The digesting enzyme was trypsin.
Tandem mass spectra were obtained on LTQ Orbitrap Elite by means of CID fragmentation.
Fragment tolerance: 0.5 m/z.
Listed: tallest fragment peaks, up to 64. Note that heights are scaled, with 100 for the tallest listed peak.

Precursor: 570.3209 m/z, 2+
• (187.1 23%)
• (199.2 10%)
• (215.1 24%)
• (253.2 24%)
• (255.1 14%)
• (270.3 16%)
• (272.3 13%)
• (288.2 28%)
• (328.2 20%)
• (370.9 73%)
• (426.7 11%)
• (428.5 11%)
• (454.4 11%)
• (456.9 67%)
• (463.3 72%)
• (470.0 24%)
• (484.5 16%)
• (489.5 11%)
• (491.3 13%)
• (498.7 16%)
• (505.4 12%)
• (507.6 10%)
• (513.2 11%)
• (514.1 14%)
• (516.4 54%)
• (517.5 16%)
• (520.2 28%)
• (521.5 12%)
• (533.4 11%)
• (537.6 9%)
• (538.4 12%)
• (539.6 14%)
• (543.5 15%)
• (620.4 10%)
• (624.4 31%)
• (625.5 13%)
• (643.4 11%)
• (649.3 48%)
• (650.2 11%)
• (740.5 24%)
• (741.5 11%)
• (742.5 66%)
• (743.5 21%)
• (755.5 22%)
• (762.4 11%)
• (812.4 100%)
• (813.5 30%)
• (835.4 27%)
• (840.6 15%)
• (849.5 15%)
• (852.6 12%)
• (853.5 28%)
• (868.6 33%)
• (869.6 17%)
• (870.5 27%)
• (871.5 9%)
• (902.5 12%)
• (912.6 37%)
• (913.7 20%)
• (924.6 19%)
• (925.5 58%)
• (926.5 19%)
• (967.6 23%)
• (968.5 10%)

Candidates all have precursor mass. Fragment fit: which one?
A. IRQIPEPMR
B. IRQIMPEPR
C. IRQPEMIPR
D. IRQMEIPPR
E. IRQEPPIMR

Best fit: C
In terms of matched b and y ions, the counts are 4 for A, 7 for B, 9 for C, 6 for D and 6 for E.

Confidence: confident
Peak identities: 272.3 is y2; 516.4 is y4; 742.5 is y6; 870.5 is y7; 514.1 is y8++; 270.3 is b2; 624.4 is b5; 755.5 is b6; 868.6 is b7; 853.5 is y7-NH3; 253.2 is b2-NH3; 517.5 is y4 13C; 625.5 is b5 13C; 743.5 is y6 13C; 869.6 is b7 13C; 871.5 is y7 13C